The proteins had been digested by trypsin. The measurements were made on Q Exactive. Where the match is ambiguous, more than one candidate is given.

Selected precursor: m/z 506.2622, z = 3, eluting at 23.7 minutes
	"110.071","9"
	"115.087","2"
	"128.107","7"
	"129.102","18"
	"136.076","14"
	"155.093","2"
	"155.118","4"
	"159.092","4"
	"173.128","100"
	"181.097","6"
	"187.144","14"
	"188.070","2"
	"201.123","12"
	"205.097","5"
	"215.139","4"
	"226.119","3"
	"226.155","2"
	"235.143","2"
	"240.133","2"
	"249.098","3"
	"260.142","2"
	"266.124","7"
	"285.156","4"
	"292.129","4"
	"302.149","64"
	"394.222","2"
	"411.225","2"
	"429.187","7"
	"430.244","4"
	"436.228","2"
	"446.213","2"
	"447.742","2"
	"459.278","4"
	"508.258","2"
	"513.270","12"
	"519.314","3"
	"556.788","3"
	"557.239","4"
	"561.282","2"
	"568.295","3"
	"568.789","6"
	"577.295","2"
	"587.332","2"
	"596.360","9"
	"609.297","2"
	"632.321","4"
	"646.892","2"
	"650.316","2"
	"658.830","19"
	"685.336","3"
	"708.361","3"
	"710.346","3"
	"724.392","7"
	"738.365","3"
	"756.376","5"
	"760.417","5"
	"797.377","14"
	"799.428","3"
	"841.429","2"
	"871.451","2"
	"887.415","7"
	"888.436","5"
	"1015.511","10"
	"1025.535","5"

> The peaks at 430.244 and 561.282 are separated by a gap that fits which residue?
They sit 131.038 apart, and that matches methionine (M) (residue mass 131.040).

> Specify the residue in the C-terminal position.
The residue is tryptophan (W).

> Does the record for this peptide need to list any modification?
Nope.

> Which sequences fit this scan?
TVYQHQKAMKPW
Confidence: 99%

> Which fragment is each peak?
immonium H (110.07); immonium Y (136.08); immonium W (159.09); a2 (173.13); b2 (201.12); y1 (205.10); KP internal (226.16); MK internal (260.14); QH internal (266.12); YQ internal (292.13); y2 (302.15); YQH internal (429.19); y3 (430.24); y7-NH3++ (436.23); y8++ (513.27); y4 (561.28); y9-NH3++ (568.79); y9++ (577.30); y5 (632.32); y10-NH3++ (650.32); y10++ (658.83); y11++ (708.36); y6 (760.42); y7-NH3 (871.45); y8 (1025.54)

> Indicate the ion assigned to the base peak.
m/z 173.128 is due to a2, that is, the first 2 residues (TV), charge 1+, minus CO.

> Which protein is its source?
Alpha-S2-casein (CSN1S2, P02663, Bos taurus), residues 197 to 208.